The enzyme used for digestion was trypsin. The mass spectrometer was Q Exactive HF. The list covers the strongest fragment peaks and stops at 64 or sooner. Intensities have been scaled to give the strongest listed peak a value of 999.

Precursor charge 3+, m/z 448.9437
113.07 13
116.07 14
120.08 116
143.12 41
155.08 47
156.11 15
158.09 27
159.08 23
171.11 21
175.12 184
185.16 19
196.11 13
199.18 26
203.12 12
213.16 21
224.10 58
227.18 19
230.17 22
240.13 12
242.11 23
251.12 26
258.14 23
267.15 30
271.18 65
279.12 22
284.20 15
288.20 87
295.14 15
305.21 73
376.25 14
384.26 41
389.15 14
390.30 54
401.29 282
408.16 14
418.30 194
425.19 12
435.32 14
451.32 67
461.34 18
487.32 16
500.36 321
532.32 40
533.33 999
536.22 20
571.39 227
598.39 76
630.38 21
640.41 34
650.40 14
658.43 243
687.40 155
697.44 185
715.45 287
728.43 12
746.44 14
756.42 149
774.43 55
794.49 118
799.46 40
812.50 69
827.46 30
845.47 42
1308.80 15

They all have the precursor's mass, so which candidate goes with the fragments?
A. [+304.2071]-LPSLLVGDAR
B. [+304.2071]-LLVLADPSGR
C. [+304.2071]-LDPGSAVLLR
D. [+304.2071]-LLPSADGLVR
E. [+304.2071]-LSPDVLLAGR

Pick C, [+304.2071]-LDPGSAVLLR. Ion types: b and y; matched: 2 for A, 2 for B, 14 for C, 2 for D and 2 for E.

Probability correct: 99%
Ions assigned: 143.12 internal-AV-CO | 155.08 internal-PG | 158.09 y1-NH3 | 159.08 internal-SA | 171.11 internal-AV | 175.12 y1 | 185.16 internal-VL-CO | 199.18 internal-LL-CO | 213.16 internal-VL | 224.10 internal-PGS-H2O | 227.18 internal-LL | 240.13 internal-SAV-H2O | 242.11 internal-PGS | 258.14 internal-SAV | 271.18 y2-NH3 | 284.20 internal-AVL | 288.20 y2 | 305.21 tag ion | 384.26 y3-NH3 | 390.30 a1 | 401.29 y3 | 418.30 b1 | 500.36 y4 | 533.33 b2 | 571.39 y5 | 630.38 b3 | 640.41 y6-H2O | 658.43 y6 | 687.40 b4 | 697.44 y7-H2O | 715.45 y7 | 746.44 a5 | 756.42 b5-H2O | 774.43 b5 | 794.49 y8-H2O | 812.50 y8 | 827.46 b6-H2O | 845.47 b6